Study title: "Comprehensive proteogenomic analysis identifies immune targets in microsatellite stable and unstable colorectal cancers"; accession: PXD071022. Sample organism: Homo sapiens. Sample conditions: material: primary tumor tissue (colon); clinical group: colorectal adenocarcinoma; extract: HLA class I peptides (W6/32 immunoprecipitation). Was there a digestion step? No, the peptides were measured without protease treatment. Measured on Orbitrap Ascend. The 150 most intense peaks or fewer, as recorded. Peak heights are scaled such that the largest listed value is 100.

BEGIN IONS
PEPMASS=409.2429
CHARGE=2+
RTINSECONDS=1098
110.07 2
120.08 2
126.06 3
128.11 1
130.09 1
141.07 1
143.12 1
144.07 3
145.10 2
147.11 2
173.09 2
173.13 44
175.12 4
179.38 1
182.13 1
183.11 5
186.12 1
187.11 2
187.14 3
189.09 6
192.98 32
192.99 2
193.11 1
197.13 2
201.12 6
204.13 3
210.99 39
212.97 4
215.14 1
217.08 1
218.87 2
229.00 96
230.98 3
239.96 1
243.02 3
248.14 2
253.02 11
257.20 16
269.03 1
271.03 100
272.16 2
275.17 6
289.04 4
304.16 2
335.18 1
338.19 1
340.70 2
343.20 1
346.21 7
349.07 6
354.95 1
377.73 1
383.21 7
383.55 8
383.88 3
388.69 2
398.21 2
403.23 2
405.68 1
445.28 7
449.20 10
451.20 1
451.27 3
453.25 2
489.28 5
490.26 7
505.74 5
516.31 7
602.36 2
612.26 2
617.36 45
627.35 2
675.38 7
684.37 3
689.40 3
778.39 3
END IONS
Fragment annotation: 617.36 y7, 173.13 a2, 346.21 y4, 445.28 y5, 516.31 y6, 275.17 y3, 201.12 b2, 183.11 b2-H2O, 204.13 y2, 272.16 VTA internal, 187.11 y2-NH3, 147.11 y1, 186.12 y2-H2O, 343.20 TAVA internal, 130.09 y1-NH3
Plausible peptides: {"TVTAVAAGK": 0.99}
Modified residues: none
Elemental formula: C35H64N10O12
Error: +0.9 ppm
Bond coverage: 7 of 8
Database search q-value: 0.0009